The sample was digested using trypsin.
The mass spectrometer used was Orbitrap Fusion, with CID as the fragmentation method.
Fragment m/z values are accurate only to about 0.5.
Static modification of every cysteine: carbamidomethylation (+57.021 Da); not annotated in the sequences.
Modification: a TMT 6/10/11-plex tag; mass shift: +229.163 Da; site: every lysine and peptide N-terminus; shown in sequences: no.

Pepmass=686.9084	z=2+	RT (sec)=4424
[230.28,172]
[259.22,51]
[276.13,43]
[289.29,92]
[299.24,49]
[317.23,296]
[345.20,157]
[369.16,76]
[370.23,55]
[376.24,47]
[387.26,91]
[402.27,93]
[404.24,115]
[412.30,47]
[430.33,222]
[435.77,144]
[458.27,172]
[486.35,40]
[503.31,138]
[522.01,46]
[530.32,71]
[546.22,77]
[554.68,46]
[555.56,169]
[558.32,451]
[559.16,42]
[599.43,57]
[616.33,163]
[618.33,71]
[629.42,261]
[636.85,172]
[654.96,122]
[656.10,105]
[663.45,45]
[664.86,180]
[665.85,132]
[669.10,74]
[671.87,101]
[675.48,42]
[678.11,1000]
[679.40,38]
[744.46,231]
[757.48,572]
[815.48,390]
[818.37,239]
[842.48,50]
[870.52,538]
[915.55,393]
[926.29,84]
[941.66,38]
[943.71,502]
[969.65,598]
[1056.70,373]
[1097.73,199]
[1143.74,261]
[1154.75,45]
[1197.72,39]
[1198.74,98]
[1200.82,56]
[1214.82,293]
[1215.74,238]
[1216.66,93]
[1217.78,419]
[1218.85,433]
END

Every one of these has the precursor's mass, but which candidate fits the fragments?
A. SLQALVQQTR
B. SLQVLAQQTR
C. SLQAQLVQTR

(C)

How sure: confident
Labelled peaks: y2-NH3 (259.22); y2 (276.13); a1 (289.29); b1 (317.23); y3-NH3 (387.26); a2 (402.27); y3 (404.24); b2-H2O (412.30); b2 (430.33); y4-NH3 (486.35); y4 (503.31); a3 (530.32); b3 (558.32); b3 13C (559.16); y5-NH3 (599.43); y5 (616.33); b4 (629.42); prec-H2O(2+) (678.11); y6 (744.46); b5 (757.48); y7 (815.48); a6 (842.48); b6 (870.52); a7 (941.66); y8 (943.71); b7 (969.65); y9 (1056.70); b8 (1097.73); b9 (1198.74)